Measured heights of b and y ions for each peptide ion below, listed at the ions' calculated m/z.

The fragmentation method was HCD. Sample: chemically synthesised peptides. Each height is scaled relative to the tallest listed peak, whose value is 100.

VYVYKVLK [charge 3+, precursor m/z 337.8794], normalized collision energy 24
147.113 15 y1
260.197 10 y2
263.139 34 b2
325.715 10 y5++
359.265 14 y3
362.207 2 b3
375.250 46 y6++
456.781 94 y7++
487.360 22 y4
650.424 100 y5
653.366 5 b5
749.492 18 y6

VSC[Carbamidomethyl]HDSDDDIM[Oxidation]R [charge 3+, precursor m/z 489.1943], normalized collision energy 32
175.119 16 y1
187.108 14 b2
218.123 4 y3++
300.116 2 b5++
322.154 33 y2
401.145 3 b7++
435.238 34 y3
458.659 3 b8++
484.197 2 b4
516.172 3 b9++
550.265 28 y4
560.222 82 y9++
599.224 11 b5
640.238 28 y10++
665.292 23 y5
683.754 100 y11++
686.256 3 b6
780.319 10 y6
801.283 5 b7
867.351 21 y7
916.310 4 b8
982.378 30 y8
1031.337 13 b9
1119.437 10 y9

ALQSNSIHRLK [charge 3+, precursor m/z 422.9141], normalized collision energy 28
147.113 5 y1
185.128 21 b2
260.197 5 y2
277.182 3 y4++
313.187 2 b3
377.240 6 y6++
416.298 12 y3
434.262 8 y7++
477.778 67 y8++
541.807 100 y9++
553.357 30 y4
598.349 17 y10++
666.441 6 y5
753.473 8 y6
867.516 6 y7
954.548 6 y8

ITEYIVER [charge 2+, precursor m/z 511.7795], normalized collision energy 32
175.119 25 y1
215.139 19 b2
304.162 8 y2
344.182 3 b3
403.230 25 y3
507.245 3 b4
516.314 32 y4
679.377 71 y5
808.420 100 y6
909.468 84 y7

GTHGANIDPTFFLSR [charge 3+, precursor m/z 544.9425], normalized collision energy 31
159.076 2 b2
175.119 17 y1
261.655 1 y4++
262.151 11 y2
269.622 2 b6++
296.135 13 b3
326.164 4 b7++
335.190 2 y5++
353.157 10 b4
375.235 30 y3
383.678 11 b8++
424.194 17 b5
432.204 4 b9++
434.240 41 y7++
482.728 3 b10++
522.303 71 y4
538.237 58 b6
556.262 1 b11++
605.317 1 y10++
651.321 31 b7
669.372 79 y5
766.348 60 b8
770.420 44 y6
867.472 100 y7
982.499 5 y8
1111.517 1 b11

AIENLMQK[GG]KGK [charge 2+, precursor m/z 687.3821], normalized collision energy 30
147.113 15 y1
185.128 52 b2
204.134 32 y2
314.171 14 b3
332.229 16 y3
428.214 24 b4
473.779 11 y7++
530.800 51 y8++
541.298 22 b5
574.367 28 y4
595.322 100 y9++
651.864 18 y10++
672.339 6 b6
702.426 26 y5
833.466 85 y6
946.550 28 y7
1060.593 42 y8
1189.636 53 y9

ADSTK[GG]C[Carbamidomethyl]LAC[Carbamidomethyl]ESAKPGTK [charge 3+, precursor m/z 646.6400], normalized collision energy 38
147.113 11 y1
187.071 25 b2
248.160 6 y2
305.182 8 y3
344.703 2 y7++
389.163 3 b6++
402.235 100 y4
489.240 9 y9++
530.330 15 y5
581.300 3 y11++
601.367 11 y6
617.289 7 b5
661.316 3 y12++
688.399 32 y7
777.320 8 b6
782.385 3 y13++
817.441 22 y8
890.404 4 b7
961.441 3 b8
977.472 28 y9
1048.509 22 y10
1161.593 6 y11
1321.624 8 y12

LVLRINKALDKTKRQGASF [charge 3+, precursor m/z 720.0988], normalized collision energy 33
166.086 57 y1
213.160 34 b2
253.118 32 y2
419.287 13 b7++
447.743 17 y8++
454.806 72 b8++
482.345 16 b4
511.348 30 b9++
511.791 88 y9++
568.861 43 b10++
625.846 31 y11++
632.909 47 b11++
661.365 27 y12++
683.432 13 b12++
709.472 14 b6
793.432 46 y7
825.531 19 b14++
837.567 30 b7
838.976 13 y15++
894.479 100 y8
908.604 44 b8
953.589 35 b17++
973.568 25 y17++
1021.688 26 b9
1022.574 59 y9
1136.715 76 b10
1250.685 23 y11

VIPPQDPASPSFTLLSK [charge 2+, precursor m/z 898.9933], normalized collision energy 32
147.113 6 y1
213.160 3 b2
234.145 13 y2
347.229 6 y3
460.313 3 y4
561.361 2 y5
574.322 1 y11++
708.429 1 y6
744.391 9 y14++
792.917 100 y15++
892.514 8 y8
979.546 3 y9
1147.636 22 y11
1262.663 5 y12
1487.774 4 y14
1584.827 2 y15

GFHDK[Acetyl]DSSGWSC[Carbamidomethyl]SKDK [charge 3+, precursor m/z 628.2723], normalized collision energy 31
147.113 13 y1
262.140 13 y2
319.152 5 y5++
342.156 12 b3
362.668 16 y6++
371.661 3 b6++
390.235 5 y3
415.177 3 b7++
455.708 9 y7++
457.183 5 b4
477.267 17 y4
484.219 17 y8++
527.735 4 y9++
571.251 13 y10++
627.289 13 b5
637.297 29 y5
713.817 3 y12++
724.329 100 y6
742.315 24 b6
771.330 20 y13++
811.339 9 b14++
829.348 13 b7
839.860 12 y14++
868.852 10 b15++
910.409 21 y7
916.380 9 b8
967.430 30 y8
973.401 44 b9
1054.462 10 y9
1141.494 5 y10
1159.480 5 b10

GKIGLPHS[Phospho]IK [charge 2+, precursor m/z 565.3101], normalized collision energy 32
147.113 7 y1
186.124 24 b2
260.197 3 y2
299.208 12 b3
356.229 4 b4
427.195 2 y3
469.313 5 b5
472.752 2 y8++
536.799 100 y9++
661.307 11 y5
774.391 2 y6
831.412 8 y7
944.497 4 y8
1072.591 2 y9

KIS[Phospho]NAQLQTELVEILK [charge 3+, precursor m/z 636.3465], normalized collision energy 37
147.113 47 y1
242.186 22 b2
260.197 44 y2
373.281 19 y3
418.207 14 b7++
502.324 53 y4
523.228 22 b4
594.265 19 b5
601.392 48 y5
714.476 58 y6
722.323 100 b6
835.407 27 b7
843.519 61 y7
944.566 83 y8
1072.625 19 y9

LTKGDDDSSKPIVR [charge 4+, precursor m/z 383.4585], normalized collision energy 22
175.119 1 y1
215.139 1 b2
242.666 12 y4++
274.187 2 y2
306.713 1 y5++
315.658 1 b6++
350.229 2 y6++
373.172 2 b7++
387.271 3 y3
393.745 12 y7++
439.565 12 y12+++
451.259 8 y8++
473.248 100 y13+++
484.324 22 y4
508.772 4 y9++
594.796 33 y11++
658.844 1 y12++